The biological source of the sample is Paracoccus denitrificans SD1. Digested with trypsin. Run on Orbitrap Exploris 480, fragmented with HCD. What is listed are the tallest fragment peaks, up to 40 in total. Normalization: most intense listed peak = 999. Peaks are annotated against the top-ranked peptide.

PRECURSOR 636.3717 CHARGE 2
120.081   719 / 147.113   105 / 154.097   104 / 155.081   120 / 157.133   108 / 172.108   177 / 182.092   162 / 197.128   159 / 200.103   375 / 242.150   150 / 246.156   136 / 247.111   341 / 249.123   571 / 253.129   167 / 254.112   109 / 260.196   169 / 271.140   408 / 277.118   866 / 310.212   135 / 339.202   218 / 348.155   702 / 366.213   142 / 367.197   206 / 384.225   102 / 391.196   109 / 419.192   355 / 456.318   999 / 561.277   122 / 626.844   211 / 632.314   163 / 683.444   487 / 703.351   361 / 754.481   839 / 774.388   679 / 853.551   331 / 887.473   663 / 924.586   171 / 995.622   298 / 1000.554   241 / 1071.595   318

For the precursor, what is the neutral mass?
1270.729 Da = 2 × (m/z − 1.00728).

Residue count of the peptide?
Length: 13 residues.

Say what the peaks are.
[(147.113, "y1"), (260.196, "y2"), (456.318, "y4"), (683.444, "y7"), (754.481, "y8"), (853.551, "y9"), (924.586, "y10"), (995.622, "y11"), (277.118, "b2"), (348.155, "b3"), (419.192, "b4"), (249.123, "a2"), (391.196, "a4"), (197.128, "PV internal"), (242.150, "AAV internal"), (310.212, "IPV internal"), (120.081, "imm F")]

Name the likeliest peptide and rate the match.
#1 FEAAVAGGIPVIK - 0.99
Looks chimeric with: QAAILAAAWEAR, 2+, precursor 635.85. Ions: b2 200.103, y2 246.156, b3 271.140, b4 384.225, y4 561.277, y5 632.314, y6 703.351, y7 774.388, y8 887.473, y9 1000.554, y10 1071.595